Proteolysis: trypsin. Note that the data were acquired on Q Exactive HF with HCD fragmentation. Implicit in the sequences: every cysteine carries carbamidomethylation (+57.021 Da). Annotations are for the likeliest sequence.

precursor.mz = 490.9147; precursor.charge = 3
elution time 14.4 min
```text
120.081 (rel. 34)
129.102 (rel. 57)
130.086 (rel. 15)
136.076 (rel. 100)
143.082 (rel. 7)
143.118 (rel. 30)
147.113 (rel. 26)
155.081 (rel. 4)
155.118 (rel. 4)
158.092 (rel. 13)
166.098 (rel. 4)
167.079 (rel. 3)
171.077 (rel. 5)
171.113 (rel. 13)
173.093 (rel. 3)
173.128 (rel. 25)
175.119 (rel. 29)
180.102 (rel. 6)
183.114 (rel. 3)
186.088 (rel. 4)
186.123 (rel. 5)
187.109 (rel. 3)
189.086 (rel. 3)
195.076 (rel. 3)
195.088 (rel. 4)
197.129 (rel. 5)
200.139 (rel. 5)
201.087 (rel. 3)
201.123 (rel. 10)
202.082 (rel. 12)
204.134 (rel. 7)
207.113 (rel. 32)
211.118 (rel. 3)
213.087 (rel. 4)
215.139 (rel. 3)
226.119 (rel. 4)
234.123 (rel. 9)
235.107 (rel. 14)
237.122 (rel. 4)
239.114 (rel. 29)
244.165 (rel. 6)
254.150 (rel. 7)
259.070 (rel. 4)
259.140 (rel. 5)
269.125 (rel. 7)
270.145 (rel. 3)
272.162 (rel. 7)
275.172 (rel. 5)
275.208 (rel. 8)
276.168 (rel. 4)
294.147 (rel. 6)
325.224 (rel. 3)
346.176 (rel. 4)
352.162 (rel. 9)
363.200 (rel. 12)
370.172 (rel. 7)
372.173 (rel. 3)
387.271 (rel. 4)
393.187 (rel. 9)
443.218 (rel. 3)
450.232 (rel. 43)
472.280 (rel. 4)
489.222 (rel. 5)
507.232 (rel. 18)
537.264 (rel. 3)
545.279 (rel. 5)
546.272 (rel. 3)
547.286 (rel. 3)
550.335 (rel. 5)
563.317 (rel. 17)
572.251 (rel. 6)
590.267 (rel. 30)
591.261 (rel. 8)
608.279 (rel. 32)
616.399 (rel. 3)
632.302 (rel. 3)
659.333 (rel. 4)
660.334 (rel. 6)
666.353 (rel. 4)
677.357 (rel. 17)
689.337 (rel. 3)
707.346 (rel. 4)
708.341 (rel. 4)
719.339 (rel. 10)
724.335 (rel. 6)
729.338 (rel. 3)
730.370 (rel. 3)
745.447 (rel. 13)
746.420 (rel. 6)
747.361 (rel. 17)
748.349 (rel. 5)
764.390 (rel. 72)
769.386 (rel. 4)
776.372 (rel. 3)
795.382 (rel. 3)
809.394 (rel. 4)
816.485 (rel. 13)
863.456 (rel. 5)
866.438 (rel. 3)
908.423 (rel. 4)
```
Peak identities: 764.390 = y7 | 450.232 = y4 | 608.279 = b6 | 590.267 = b6-H2O | 239.114 = b2 | 175.119 = y1 | 507.232 = b5 | 677.357 = y6 | 747.361 = y7-NH3 | 563.317 = y5 | 158.092 = y1-NH3 | 363.200 = y3 | 393.187 = b4 | 370.172 = int TPGN | 269.125 = int PGN | 660.334 = y6-NH3 | 489.222 = b5-H2O | 259.140 = y2-NH3 | 863.456 = y8 | 707.346 = b7 | 276.168 = y2 | 346.176 = y3-NH3 | 908.423 = b9 | 689.337 = b7-H2O | 211.118 = a2 | 776.372 = b8-H2O
Peptide: HTPGNTVSNLSSTR
ID confidence: 99%
Modified residues: none
Elemental formula: C59H99N21O23
Error: +0.0 ppm
Share of listed intensity explained: 37%
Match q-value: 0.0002
Measured neutral mass: 1469.722 Da
Order not shown by the fragments: H1-T2, P3-G4